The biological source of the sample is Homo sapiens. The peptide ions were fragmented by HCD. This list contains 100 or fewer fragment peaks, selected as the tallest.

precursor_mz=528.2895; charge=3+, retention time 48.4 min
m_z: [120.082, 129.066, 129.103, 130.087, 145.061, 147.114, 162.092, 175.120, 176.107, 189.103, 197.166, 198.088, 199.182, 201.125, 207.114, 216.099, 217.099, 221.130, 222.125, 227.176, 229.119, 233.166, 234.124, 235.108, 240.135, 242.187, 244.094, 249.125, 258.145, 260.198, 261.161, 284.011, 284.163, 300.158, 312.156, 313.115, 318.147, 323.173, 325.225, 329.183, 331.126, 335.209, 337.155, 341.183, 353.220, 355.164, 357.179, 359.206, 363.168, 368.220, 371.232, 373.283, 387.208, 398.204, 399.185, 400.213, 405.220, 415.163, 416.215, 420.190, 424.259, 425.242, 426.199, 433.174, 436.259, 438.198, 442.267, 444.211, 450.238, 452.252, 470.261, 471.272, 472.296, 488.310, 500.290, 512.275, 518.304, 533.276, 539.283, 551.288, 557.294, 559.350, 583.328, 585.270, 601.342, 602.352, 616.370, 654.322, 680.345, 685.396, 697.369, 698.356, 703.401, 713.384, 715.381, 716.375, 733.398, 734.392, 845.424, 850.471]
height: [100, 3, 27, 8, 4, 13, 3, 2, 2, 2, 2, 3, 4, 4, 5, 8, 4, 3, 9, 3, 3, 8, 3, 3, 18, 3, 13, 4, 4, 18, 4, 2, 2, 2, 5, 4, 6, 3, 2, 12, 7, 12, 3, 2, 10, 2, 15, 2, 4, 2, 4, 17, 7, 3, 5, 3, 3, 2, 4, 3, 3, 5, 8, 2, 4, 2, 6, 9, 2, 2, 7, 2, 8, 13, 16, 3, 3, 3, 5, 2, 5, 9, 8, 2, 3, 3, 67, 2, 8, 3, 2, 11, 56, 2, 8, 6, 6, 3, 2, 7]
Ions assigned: 120.08 (imm(F)) | 129.07 (internal GA) | 129.10 (y1-H2O) | 130.09 (y1-NH3) | 145.06 (internal SG) | 147.11 (y1) | 198.09 (internal TN-H2O) | 199.18 (internal LL-CO) | 201.13 (internal DL-CO) | 207.11 (internal FS-CO) | 216.10 (internal TN) | 217.10 (internal FS-H2O) | 221.13 (internal FT-CO) | 227.18 (internal LL) | 229.12 (internal DL) | 233.17 (internal LF-CO) | 235.11 (internal FS) | 242.19 (y2-H2O) | 244.09 (internal GAD) | 249.13 (internal FT) | 260.20 (y2) | 261.16 (internal LF) | 300.16 (internal ADL) | 331.13 (internal SGAD) | 357.18 (internal GADL) | 363.17 (internal FTN) | 373.28 (y3) | 488.31 (y4) | 539.28 (b10-H2O^2) | 559.35 (y5) | 616.37 (y6) | 685.40 (y7-H2O) | 703.40 (y7) | 716.38 (b6-NH3) | 733.40 (b6) | 850.47 (y8)
Suggested sequence: TRLFTNFSGADLLK 0.90
PTMs: none | Elemental formula: C72H115N19O21 | Theoretical neutral mass: 1581.8515 Da | Explained intensity: 61% | Cleavages seen: 8 of 13 | From protein: Alpha-globin transcription factor CP2 (TFCP2, Q12800) | Location: 346-359 | Organism: Homo sapiens | Residues whose order the peaks leave open: T1-N6